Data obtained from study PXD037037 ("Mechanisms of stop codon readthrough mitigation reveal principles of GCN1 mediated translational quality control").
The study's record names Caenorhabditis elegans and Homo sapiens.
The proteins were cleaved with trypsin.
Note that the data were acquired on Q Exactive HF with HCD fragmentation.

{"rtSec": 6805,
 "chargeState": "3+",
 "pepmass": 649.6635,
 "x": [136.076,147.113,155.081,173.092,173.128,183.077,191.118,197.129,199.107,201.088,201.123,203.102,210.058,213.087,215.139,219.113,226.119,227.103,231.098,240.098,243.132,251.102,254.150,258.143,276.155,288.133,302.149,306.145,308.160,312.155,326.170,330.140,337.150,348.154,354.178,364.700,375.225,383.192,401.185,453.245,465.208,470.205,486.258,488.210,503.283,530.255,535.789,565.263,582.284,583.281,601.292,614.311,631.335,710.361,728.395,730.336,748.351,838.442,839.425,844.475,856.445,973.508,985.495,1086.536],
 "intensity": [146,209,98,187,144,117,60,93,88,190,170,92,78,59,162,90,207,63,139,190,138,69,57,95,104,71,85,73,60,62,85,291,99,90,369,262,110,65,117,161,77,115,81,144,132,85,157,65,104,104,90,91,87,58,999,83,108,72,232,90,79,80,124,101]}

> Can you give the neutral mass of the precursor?
Neutral mass: 1945.969 Da; formula: (m/z − 1.00728) × 3.

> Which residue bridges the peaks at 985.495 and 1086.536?
The observed gap, 101.041, agrees with the residue mass of threonine (T), 101.048.

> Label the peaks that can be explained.
147.11 -> y1; 276.16 -> y2; 375.23 -> y3; 503.28 -> y4; 631.34 -> y5; 728.40 -> y6; 364.70 -> y6^2; 856.45 -> y7; 985.50 -> y8; 1086.54 -> y9; 201.09 -> b2; 348.15 -> b3; 748.35 -> b7; 258.14 -> y2-H2O; 486.26 -> y4-NH3; 614.31 -> y5-NH3; 838.44 -> y7-H2O; 839.43 -> y7-NH3; 183.08 -> b2-H2O; 330.14 -> b3-H2O; 401.19 -> b4-H2O; 488.21 -> b5-H2O; 601.29 -> b6-H2O; 730.34 -> b7-H2O; 173.09 -> a2; 173.13 -> internal-SL-CO; 191.12 -> internal-AF-CO; 197.13 -> internal-LT-H2O; 201.12 -> internal-SL; 203.10 -> internal-TE-CO; 213.09 -> internal-TE-H2O; 215.14 -> internal-LT; 219.11 -> internal-AF; 226.12 -> internal-QP; 231.10 -> internal-TE; 243.13 -> internal-LE; 288.13 -> internal-FAS-H2O; 306.15 -> internal-FAS; 354.18 -> internal-QPQ; 453.25 -> internal-PQQV; 582.28 -> internal-PQQVE

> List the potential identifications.
EAFASLELTEQPQQVEK
ID confidence: firm

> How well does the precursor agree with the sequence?
The calculated value is m/z 649.6617, and the resulting error is +2.8 ppm.